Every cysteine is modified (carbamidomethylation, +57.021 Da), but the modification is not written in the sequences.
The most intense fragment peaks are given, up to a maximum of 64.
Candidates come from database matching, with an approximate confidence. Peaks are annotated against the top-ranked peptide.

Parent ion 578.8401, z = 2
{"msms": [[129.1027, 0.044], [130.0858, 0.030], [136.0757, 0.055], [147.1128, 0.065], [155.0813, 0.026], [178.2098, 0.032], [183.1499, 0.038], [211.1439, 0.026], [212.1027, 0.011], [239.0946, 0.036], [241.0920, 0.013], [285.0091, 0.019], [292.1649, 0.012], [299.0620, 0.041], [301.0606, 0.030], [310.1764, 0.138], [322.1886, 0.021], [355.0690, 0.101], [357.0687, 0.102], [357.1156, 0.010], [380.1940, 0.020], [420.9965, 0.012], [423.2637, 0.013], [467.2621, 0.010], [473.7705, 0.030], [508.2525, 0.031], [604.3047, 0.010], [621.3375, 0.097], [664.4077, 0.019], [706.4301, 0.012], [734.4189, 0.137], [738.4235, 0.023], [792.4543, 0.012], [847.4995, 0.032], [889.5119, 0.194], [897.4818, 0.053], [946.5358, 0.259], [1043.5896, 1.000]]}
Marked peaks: y1 +K at 147.1128, y2 +Y at 310.1764, y3 +I at 423.2637, y5 +QL at 664.4077, y6 +Q at 792.4543, y7 +P at 889.5119, y8 +G at 946.5358, y8++ at 473.7705, y9 +P at 1043.5896, b2 +IP at 211.1439, b6 at 621.3375, b7 +L at 734.4189, b8 +I at 847.4995, y1-H2O at 129.1027, y1-NH3 at 130.0858, y2-H2O at 292.1649, b6-NH3 at 604.3047, a2 at 183.1499, internal PG at 155.0813, internal PGPQ at 380.1940, internal PQQL at 467.2621, internal PGPQQ at 508.2525, Imm-Y at 136.0757
Best hit: IPGPQQLIYK, 0.99
PTMs: none | Calculated monoisotopic mass: 1155.6652 Da | Explained intensity: 82% | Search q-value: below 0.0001 | Protein match: Ubiquitin carboxyl-terminal hydrolase (LOC113501723, A0A7E5WEZ2) | Position in protein: 16-25 | Species: Trichoplusia ni | Neutral mass: 1155.666 Da | Order not fixed by the main ion series: none

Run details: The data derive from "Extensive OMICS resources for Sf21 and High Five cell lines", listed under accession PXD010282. The study's record names Spodoptera frugiperda and Trichoplusia ni. Sample details: strain: High Five; material: cells; extract: tryptic peptides, high pH reversed-phase prefractionated; method: MaxQuant Andromeda peak list, HCD FTMS. Proteolytic enzyme: trypsin. The peak lists were processed by MaxQuant, which moves fragments of known charge to their 1+ m/z.